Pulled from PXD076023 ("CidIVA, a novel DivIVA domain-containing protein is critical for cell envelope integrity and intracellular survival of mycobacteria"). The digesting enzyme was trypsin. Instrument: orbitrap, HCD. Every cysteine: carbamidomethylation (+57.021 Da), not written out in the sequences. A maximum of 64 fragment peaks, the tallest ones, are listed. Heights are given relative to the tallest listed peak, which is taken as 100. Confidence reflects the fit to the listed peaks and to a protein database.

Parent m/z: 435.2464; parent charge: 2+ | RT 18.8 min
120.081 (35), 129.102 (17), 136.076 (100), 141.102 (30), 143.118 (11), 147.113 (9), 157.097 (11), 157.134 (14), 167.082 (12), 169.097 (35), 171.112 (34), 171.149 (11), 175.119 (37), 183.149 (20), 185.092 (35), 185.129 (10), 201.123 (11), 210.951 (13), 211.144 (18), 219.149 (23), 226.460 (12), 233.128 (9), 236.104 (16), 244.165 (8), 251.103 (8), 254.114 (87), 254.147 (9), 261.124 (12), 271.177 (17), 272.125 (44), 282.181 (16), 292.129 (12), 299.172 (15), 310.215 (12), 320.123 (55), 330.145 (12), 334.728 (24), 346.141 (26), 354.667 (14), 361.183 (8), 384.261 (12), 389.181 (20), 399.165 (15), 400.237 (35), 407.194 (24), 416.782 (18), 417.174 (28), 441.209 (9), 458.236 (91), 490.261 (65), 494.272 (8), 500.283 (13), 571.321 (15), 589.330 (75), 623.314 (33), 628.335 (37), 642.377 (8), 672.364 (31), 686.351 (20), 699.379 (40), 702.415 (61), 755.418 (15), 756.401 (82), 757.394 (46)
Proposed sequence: LGAGLPGER
Conf.: 99%
Mods: none
Monoisotopic mass: 868.4767 Da
Precursor error: +1.8 ppm
Intensity explained: 21%
Bonds covered: 6 of 8
Measured neutral mass: 868.478 Da
Fragment matches: 175.12 y1 | 361.18 y3 | 458.24 y4 | 571.32 y5 | 699.38 y7 | 756.40 y8 | 171.11 b2 | 299.17 b4 | 441.21 y4-NH3 | 143.12 a2 | 271.18 a4